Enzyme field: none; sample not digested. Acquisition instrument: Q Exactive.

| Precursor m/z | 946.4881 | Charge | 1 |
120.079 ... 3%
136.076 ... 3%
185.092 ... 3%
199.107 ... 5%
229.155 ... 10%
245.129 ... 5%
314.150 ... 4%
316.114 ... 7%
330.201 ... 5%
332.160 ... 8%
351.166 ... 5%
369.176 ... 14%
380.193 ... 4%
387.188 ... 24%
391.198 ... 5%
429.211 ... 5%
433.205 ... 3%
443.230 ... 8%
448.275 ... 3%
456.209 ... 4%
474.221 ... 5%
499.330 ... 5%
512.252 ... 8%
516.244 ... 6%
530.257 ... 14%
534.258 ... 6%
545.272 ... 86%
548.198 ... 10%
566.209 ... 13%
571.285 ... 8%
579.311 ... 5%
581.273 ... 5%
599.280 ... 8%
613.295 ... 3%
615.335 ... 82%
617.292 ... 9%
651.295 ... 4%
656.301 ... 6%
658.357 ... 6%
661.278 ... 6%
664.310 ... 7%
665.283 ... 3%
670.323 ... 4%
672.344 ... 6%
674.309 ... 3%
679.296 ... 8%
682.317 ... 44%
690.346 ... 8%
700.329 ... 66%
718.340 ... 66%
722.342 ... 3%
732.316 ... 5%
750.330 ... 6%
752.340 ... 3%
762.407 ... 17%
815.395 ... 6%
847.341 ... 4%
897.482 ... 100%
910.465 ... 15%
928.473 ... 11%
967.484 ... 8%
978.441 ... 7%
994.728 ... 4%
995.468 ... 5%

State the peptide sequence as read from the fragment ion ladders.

A precursor at m/z 946.4881 with charge 1+ means a neutral mass of 945.481 Da.

The y ions, taken from the C-terminus, build up from water plus a proton (19.018):
y2 229.155: +210.137 = a mass that would fit L/I + P
y3 330.201: +101.046 = T
y 615.335: +285.134 = a mass that would fit E + R, or V + W
y 762.407: +147.072 = F
MH+ exceeds the last y ion by 184.08, corresponding to a mass that would fit P + S

b series, read from the N-terminus, starting from a proton (1.007):
b2 185.092: +184.085 = a mass that would fit P + S
b3 332.160: +147.068 = F
b4 429.211: +97.051 = P
b5 530.257: +101.046 = T
b6 617.292: +87.035 = S
b7 718.340: +101.048 = T
b8 815.395: +97.055 = P
Delta mass, final b ion to full peptide (MH+ minus water): 113.08 = L/I

That gives [gap 184.085]FPTSTPL; these steps do not settle the rest. I and L are not distinguished.

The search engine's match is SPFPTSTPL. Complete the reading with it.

184.085: SP, 184.085 by calculation
Calculated mass 945.481 Da; observed 945.481 Da.

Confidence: 0.99
Peak assignments: 120.079: imm. F; 185.092: b2; 229.155: y2; 330.201: y3; 332.160: b3; 387.188: internal PTST; 429.211: b4; 433.205: internal FPTS; 443.230: internal PFPT; 512.252: b5-H2O; 530.257: b5; 599.280: b6-H2O; 615.335: y6; 617.292: b6; 690.346: a7; 700.329: b7-H2O; 718.340: b7; 762.407: y7; 815.395: b8; 928.473: precursor-H2O